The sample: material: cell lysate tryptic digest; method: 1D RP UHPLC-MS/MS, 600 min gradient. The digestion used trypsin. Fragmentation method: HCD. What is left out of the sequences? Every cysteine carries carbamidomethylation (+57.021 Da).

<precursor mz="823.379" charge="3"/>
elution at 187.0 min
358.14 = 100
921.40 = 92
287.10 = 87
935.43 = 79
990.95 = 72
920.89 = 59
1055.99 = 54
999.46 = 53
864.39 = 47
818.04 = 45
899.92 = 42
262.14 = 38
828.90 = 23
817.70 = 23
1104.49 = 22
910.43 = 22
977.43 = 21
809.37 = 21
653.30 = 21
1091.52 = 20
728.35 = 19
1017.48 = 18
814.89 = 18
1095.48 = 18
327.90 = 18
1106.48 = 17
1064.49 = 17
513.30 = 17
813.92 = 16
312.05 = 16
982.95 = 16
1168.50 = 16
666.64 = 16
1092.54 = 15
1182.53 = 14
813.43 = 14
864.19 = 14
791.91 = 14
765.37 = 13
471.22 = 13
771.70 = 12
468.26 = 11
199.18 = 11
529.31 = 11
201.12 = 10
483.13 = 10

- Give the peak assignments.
  262.14 is y2 +DK, 977.43 is y8, 1106.48 is y9 +E, 653.30 is y11++ +AQ, 864.39 is y15++, 899.92 is y16++ +A, 935.43 is y17++ +A, 999.46 is y18++ +Q, 1055.99 is y19++ +I, 1091.52 is y20++ +A, 287.10 is b2 +[+43.0058]-NE, 358.14 is b3 +A, 471.22 is b4 +I, 1064.49 is b10, 990.95 is y18-NH3++, 1095.48 is b20-NH3++, 817.70 is precursor-NH3+++, 818.04 is precursor-NH3+++ isotope

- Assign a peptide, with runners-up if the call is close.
  - [+43.0058]-NEAIQAAHDAVAQEGQCRVDDK (prob. 0.99)